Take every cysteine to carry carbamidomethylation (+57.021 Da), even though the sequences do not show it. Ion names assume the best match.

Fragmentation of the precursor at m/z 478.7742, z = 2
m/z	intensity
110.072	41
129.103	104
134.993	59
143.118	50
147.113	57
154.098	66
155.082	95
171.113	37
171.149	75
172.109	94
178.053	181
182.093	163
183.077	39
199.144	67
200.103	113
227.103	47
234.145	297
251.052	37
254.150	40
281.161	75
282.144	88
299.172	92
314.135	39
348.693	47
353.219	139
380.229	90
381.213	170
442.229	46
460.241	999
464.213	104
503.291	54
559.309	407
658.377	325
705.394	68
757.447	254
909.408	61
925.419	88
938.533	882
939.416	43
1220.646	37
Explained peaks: 147.113 y(1); 234.145 y(2); 460.241 y(4); 559.309 y(5); 658.377 y(6); 757.447 y(7); 200.103 b(2); 299.172 b(3); 129.103 y(1)-H2O; 442.229 y(4)-H2O; 182.093 b(2)-H2O; 183.077 b(2)-NH3; 281.161 b(3)-H2O; 282.144 b(3)-NH3; 380.229 b(4)-H2O; 381.213 b(4)-NH3; 705.394 b(7)-H2O; 172.109 a(2); 143.118 internal-AV-CO; 171.113 internal-AV; 171.149 internal-VV-CO; 199.144 internal-VV; 227.103 internal-PE; 314.135 internal-PES
Top candidate: QAVVVPESK
Chance of being right: 99%
PTMs: none; Calculated mass: 955.5338 Da; Precursor mass error: +0.0 ppm; Intensity explained: 66%; Bond coverage: 6 of 8; Source protein: Magnesium and cobalt efflux protein CorC (corC, P0AE80); Protein positions: 141-149; Observed mass: 955.534 Da

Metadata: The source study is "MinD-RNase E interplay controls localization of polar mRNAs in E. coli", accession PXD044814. Species: Escherichia coli. Sample conditions: strain: chi1488 (minicell-producing); material: minicells (cell poles); extract: anti-GFP pull-down of MS2-GFP-bound RNA, on-bead tryptic digest. Digested with trypsin. Acquired on Q Exactive Plus. Where isotope peaks gave a fragment's charge, it was converted to its singly charged m/z.